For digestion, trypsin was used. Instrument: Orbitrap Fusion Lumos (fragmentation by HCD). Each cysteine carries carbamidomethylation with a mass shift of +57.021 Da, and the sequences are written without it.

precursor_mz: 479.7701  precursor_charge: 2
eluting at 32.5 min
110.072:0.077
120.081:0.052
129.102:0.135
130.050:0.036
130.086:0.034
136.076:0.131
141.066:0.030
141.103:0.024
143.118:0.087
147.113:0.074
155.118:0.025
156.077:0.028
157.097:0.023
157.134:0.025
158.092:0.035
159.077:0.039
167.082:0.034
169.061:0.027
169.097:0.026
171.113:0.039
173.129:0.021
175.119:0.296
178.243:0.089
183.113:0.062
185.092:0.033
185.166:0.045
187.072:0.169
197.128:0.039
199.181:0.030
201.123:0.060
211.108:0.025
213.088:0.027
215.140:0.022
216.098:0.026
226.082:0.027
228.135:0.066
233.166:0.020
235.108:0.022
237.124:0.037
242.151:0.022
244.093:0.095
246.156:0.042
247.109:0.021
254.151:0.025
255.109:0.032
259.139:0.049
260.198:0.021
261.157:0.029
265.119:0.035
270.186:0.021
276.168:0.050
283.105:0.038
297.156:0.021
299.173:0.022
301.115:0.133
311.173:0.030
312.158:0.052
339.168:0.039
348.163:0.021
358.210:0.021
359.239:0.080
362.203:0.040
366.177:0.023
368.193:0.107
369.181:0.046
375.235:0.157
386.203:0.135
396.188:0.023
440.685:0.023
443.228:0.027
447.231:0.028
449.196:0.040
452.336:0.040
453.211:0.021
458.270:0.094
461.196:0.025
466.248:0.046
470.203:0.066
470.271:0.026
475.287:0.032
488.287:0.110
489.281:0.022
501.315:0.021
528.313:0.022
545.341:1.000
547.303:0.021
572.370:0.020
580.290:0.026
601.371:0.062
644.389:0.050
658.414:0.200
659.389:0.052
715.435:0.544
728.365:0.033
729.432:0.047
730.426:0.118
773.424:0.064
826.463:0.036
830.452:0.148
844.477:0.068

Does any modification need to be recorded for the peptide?
No modification to report.

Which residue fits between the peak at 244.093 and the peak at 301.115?
The step is 57.022; glycine (G) has residue mass 57.021 and matches it.

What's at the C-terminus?
Arginine, written R.

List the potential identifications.
* GGEGIGIVTR, 99%

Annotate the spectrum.
143.118 internal GI-CO
158.092 y1-NH3
159.077 internal GE-CO
169.061 internal GE-H2O
171.113 internal GI
173.129 internal VT-CO
175.119 y1
183.113 internal VT-H2O
187.072 internal GE
201.123 internal VT
216.098 a3
226.082 b3-H2O
228.135 internal GIG
244.093 b3
259.139 y2-NH3
276.168 y2
283.105 b4-H2O
301.115 b4
358.210 y3-NH3
375.235 y3
396.188 b5-H2O
453.211 b6-H2O
528.313 y5-NH3
545.341 y5